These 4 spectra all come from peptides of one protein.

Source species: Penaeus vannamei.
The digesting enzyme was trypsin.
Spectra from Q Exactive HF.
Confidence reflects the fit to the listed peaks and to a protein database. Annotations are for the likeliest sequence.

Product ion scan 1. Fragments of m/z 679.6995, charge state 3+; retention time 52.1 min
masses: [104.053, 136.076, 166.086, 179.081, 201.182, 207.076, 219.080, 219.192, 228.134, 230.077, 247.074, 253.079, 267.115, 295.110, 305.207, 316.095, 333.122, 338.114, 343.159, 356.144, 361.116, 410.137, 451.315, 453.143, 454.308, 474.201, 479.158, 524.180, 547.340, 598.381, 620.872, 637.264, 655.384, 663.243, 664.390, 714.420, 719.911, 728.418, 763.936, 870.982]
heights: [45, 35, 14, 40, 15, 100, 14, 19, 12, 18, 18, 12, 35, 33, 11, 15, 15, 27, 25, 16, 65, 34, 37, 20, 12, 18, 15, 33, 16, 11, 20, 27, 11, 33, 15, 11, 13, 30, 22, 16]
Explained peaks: y(1) = 166.086, b(3)^2+ = 454.308, b(5)^2+ = 547.340, b(6)^2+ = 620.872, b(7)^2+ = 664.390, b(8)^2+ = 728.418, b(9)^2+ = 763.936, b(11)^2+ = 870.982, b(7)-18^2+ = 655.384, b(8)-17^2+ = 719.911, imm(M) = 104.053, tag ion = 305.207
Rank 1: [iTRAQ8plex]-K[iTRAQ8plex]AVEGFSQAVDMF, 99%

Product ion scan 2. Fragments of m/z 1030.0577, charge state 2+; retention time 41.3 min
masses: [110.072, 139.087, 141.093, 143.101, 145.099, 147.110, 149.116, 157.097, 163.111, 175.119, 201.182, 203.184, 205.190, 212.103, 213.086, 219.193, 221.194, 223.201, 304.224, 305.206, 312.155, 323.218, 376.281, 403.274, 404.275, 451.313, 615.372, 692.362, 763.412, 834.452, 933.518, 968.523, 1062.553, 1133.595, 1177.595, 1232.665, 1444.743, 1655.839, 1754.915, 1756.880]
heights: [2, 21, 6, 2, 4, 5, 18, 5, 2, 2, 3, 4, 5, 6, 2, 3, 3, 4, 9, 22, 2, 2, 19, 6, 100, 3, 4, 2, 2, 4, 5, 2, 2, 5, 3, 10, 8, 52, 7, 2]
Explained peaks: y(6) = 692.362, y(7) = 763.412, y(8) = 834.452, y(9) = 933.518, y(10) = 1062.553, y(11) = 1133.595, y(12) = 1232.665, y(14) = 1444.743, y(16) = 1655.839, b(1) = 404.275, b(3) = 615.372, a(1) = 376.281, internal PN = 212.103, internal PD = 213.086, internal PDV = 312.155
Rank 1: [iTRAQ8plex]-VPNPDVAEVAAGRPTVY, 99%

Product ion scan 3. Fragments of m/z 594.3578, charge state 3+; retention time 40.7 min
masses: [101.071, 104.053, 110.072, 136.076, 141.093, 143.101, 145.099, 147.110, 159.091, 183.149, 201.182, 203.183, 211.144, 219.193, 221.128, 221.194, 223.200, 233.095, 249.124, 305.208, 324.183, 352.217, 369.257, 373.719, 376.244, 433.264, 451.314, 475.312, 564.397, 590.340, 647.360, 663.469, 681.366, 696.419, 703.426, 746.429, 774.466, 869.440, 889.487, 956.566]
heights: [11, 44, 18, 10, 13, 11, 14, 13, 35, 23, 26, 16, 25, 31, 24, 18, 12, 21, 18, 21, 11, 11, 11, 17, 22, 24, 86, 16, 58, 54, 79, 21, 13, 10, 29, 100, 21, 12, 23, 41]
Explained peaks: y(1) = 451.314, y(2) = 564.397, y(3) = 663.469, b(1) = 376.244, b(2) = 475.312, b(3) = 590.340, b(4) = 703.426, b(5) = 774.466, b(6) = 889.487, imm(Q) = 101.071, tag ion = 305.208
Rank 1: [iTRAQ8plex]-AVDLADTQVLK[iTRAQ8plex], 99%

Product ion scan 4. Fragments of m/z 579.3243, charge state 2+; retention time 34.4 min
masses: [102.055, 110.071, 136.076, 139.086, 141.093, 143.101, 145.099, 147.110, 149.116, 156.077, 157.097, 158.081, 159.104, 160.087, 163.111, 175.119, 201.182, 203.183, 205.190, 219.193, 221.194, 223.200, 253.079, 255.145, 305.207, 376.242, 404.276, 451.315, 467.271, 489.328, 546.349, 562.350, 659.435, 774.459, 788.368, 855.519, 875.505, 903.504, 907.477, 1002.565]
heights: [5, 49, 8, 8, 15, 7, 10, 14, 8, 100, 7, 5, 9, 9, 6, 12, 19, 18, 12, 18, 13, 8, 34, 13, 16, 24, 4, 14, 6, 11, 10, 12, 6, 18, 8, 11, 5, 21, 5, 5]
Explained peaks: y(1) = 156.077, y(2) = 255.145, b(1) = 376.242, b(2) = 489.328, b(3) = 546.349, b(4) = 659.435, b(5) = 774.459, b(6) = 903.504, b(7) = 1002.565, a(6) = 875.505, imm(E) = 102.055, imm(H) = 110.071
Rank 1: [iTRAQ8plex]-ALGLDEVH, 99%

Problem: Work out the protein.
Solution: Aminopeptidase NAALADL1 (C7M84_003070, A0A423TP75).

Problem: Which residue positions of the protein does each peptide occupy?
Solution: ALGLDEVH (83-90), VPNPDVAEVAAGRPTVY (458-474), AVDLADTQVLK (561-571), KAVEGFSQAVDMF (608-620).

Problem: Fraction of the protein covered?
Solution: The protein has 727 residues and they cover 49 of them (7%).